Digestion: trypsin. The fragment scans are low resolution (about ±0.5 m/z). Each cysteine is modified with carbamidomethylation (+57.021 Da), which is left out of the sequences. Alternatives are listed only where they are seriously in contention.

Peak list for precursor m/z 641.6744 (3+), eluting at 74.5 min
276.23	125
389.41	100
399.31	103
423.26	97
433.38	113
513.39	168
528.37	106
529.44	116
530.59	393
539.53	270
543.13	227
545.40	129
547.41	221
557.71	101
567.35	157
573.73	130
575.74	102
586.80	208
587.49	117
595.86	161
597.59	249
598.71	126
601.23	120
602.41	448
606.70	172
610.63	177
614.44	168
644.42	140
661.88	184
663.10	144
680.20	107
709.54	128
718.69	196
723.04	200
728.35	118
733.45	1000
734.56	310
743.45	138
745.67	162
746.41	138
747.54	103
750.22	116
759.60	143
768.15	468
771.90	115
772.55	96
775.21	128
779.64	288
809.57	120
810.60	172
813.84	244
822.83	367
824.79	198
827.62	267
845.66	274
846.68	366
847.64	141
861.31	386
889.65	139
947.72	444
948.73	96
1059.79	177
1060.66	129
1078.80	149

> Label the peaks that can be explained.
- 276.23: y_2 +EK
- 389.41: y_3 +L
- 602.41: y_5 +NV
- 733.45: y_6 +M
- 846.68: y_7 +L
- 947.72: y_8 +T
- 1078.80: y_9 +M
- 745.67: y_13^2
- 547.41: b_5
- 746.41: b_7 +AQ
- 845.66: b_8 +V
- 539.53: b_10^2 +MT
- 595.86: b_11^2 +L
- 718.69: b_13^2 +MN
- 768.15: b_14^2 +V
- 824.79: b_15^2 +L
- 822.83: y_15-H2O^2
- 529.44: b_5-H2O
- 530.59: b_10-H2O^2
- 734.56: y_6 M+1
- 847.64: y_7 M+1
- 948.73: y_8 M+1

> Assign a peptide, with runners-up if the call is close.
* FNTAIAQVMTLMNVLEK - 0.99

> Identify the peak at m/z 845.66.
The identity of the m/z 845.66 peak is b_8: the first 8 residues (FNTAIAQV), charge 1+.

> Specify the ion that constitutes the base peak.
For m/z 733.45, the assignment is y_6: the last 6 residues (MNVLEK), charge 1+.